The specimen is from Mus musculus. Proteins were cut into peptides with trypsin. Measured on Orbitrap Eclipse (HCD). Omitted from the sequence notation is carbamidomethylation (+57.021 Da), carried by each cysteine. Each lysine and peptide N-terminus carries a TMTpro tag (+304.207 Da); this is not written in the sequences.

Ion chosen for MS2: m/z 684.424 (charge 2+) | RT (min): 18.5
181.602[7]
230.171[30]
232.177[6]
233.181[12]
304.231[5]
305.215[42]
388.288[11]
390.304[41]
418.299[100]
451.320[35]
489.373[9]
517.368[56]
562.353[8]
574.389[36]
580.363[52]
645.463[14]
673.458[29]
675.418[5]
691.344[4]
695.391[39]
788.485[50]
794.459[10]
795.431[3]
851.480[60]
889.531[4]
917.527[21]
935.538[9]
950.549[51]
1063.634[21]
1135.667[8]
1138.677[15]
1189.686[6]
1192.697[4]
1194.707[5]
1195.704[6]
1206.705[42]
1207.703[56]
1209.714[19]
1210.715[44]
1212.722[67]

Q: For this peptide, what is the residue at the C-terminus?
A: K, lysine.

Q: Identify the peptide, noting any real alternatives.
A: LVGVDEK
Confidence: near certain, 99%

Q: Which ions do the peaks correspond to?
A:
- 451.320: y1
- 580.363: y2
- 695.391: y3
- 794.459: y4
- 851.480: y5
- 950.549: y6
- 418.299: b1
- 517.368: b2
- 574.389: b3
- 673.458: b4
- 788.485: b5
- 917.527: b6
- 562.353: y2-18
- 390.304: a1
- 489.373: a2
- 645.463: a4
- 889.531: a6
- 675.418: parent-18^2+
- 305.215: whole tag

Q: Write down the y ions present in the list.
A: y1, y2, y3, y4, y5 and y6.